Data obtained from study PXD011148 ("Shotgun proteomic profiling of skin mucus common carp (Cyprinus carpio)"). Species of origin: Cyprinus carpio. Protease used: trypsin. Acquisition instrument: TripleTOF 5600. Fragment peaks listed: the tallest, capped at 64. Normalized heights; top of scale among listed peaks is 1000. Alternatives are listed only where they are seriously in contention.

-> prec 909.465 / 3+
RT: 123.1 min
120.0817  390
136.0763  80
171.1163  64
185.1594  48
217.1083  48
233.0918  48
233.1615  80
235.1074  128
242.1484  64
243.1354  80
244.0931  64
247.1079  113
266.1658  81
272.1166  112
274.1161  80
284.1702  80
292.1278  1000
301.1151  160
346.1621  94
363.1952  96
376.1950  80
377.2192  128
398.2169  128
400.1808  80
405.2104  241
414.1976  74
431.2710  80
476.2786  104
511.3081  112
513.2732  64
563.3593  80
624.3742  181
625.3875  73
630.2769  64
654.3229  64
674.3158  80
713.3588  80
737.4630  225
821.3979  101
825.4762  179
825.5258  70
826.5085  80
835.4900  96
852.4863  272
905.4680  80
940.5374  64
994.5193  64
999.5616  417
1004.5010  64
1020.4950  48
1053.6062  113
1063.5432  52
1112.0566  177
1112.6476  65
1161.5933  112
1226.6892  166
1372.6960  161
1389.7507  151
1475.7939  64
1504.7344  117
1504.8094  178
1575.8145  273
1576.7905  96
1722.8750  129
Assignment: SGFLVGDQISFADYNLFDLLLNHK, probability 0.99
Modified residues: none | Elemental formula: C127H188N30O37 | Calculated mass: 2725.3752 Da | Matched intensity: 64% | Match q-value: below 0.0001 | Observed mass: 2725.373 Da
Identified fragments:
120.0817  390 "imm. F"
136.0763  80 "imm. Y"
171.1163  64 "n/a"
185.1594  48 "n/a"
217.1083  48 "n/a"
233.0918  48 "n/a"
233.1615  80 "n/a"
235.1074  128 "internal SF"
242.1484  64 "internal QI"
243.1354  80 "n/a"
244.0931  64 "internal DQ"
247.1079  113 "n/a"
266.1658  81 "n/a"
272.1166  112 "n/a"
274.1161  80 "b3-H2O+"
284.1702  80 "y2+"
292.1278  1000 "b3+"
301.1151  160 "internal GDQ"
346.1621  94 "n/a"
363.1952  96 "n/a"
376.1950  80 "n/a"
377.2192  128 "a4+"
398.2169  128 "y3+"
400.1808  80 "internal VGDQ"
405.2104  241 "b4+"
414.1976  74 "internal GDQI"
431.2710  80 "n/a"
476.2786  104 "n/a"
511.3081  112 "y4+"
513.2732  64 "n/a"
563.3593  80 "n/a"
624.3742  181 "y5+"
625.3875  73 "n/a"
630.2769  64 "n/a"
654.3229  64 "n/a"
674.3158  80 "n/a"
713.3588  80 "n/a"
737.4630  225 "y6+"
821.3979  101 "n/a"
825.4762  179 "n/a"
825.5258  70 "n/a"
826.5085  80 "n/a"
835.4900  96 "n/a"
852.4863  272 "y7+"
905.4680  80 "y15++"
940.5374  64 "n/a"
994.5193  64 "n/a"
999.5616  417 "y8+"
1004.5010  64 "b10+"
1020.4950  48 "n/a"
1053.6062  113 "n/a"
1063.5432  52 "n/a"
1112.0566  177 "y19++"
1112.6476  65 "y9+"
1161.5933  112 "y20++"
1226.6892  166 "y10+"
1372.6960  161 "n/a"
1389.7507  151 "y11+"
1475.7939  64 "n/a"
1504.7344  117 "n/a"
1504.8094  178 "y12+"
1575.8145  273 "y13+"
1576.7905  96 "n/a"
1722.8750  129 "y14+"